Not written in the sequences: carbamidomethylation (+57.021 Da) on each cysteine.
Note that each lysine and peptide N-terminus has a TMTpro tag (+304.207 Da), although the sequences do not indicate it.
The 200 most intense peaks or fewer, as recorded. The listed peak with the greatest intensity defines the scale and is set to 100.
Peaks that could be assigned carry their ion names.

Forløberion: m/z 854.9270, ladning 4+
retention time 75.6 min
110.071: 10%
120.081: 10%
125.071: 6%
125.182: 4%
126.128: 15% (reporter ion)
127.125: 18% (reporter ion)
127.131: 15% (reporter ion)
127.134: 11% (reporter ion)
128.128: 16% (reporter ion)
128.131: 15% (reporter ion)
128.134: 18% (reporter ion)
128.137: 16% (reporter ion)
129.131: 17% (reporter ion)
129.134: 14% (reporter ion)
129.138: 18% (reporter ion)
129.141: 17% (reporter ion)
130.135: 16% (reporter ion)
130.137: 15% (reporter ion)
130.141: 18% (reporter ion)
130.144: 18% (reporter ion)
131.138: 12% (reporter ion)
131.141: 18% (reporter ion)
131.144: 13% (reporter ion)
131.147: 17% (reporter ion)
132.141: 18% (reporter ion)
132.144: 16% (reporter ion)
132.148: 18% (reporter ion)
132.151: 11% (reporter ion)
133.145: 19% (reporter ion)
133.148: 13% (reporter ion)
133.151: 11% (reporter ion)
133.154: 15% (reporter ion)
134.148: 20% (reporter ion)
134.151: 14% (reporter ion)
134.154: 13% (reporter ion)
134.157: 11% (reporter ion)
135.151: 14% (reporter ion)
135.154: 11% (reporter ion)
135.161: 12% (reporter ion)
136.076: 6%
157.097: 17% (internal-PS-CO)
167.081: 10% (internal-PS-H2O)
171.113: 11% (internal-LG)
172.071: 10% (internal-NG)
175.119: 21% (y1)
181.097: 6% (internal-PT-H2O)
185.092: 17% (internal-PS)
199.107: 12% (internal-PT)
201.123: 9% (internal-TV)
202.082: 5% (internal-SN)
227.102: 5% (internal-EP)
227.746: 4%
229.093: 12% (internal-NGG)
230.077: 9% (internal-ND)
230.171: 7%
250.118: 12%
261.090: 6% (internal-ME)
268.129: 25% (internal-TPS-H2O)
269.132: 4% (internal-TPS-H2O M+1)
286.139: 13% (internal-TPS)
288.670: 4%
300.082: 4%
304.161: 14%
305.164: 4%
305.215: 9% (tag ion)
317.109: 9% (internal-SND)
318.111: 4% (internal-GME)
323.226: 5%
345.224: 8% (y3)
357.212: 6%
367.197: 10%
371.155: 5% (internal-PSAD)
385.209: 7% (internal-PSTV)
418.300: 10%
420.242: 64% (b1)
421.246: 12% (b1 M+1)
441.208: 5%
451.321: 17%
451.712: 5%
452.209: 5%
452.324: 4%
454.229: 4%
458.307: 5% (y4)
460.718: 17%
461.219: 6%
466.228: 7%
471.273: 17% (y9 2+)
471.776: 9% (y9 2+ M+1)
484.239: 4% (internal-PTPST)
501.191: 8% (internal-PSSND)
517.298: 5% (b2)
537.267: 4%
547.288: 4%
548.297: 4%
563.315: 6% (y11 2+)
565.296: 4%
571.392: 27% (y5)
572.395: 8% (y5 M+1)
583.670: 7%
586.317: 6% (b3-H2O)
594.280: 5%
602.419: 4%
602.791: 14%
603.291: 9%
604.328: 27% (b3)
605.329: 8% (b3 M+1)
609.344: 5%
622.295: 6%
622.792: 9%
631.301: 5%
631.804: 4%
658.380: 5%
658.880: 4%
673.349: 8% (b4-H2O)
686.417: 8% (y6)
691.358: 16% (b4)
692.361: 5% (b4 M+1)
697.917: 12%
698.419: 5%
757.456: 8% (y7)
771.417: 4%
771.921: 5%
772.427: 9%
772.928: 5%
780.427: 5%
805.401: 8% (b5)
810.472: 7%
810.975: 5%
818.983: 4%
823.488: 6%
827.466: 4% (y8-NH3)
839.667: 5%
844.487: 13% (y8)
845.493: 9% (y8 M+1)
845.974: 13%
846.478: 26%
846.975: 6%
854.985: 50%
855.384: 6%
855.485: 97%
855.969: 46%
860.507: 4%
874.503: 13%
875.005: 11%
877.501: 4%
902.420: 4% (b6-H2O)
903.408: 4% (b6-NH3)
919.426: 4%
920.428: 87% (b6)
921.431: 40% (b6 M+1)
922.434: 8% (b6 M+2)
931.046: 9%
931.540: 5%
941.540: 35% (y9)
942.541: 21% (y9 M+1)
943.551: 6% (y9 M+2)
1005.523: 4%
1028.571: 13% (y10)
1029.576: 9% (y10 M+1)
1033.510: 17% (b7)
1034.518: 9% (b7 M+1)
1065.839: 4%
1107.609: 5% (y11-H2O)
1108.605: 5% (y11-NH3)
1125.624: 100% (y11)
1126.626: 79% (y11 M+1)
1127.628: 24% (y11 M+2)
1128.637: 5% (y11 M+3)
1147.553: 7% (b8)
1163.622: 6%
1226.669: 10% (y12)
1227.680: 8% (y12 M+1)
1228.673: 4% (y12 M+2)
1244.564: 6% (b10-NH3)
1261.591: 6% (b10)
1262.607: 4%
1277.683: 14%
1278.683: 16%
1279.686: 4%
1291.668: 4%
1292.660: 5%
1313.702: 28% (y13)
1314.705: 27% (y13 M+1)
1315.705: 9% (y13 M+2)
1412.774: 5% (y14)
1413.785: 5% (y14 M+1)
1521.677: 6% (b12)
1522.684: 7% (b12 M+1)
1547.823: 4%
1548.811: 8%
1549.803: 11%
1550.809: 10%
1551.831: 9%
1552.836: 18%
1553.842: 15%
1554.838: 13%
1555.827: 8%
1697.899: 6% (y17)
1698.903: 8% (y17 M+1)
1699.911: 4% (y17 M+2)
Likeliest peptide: DPSSNDINGGMEPTPSTVSTPSPSADLLGLR
Match probability: 0.99
Modifications: only the fixed ones | Chemical formula: C137[13C]7H235N37[15N]2O54S | Share of listed intensity explained: 68% | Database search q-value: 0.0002 | Precursor neutral mass: 3415.679 Da | Residues the ladder does not order: M11-E12, P13-T14, P15-T17, G29-L30

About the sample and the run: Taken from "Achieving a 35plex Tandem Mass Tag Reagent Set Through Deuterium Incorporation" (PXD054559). Source organism: Homo sapiens. Sample details: material: cells. The digestion used trypsin. The technique used to fragment the peptides was HCD.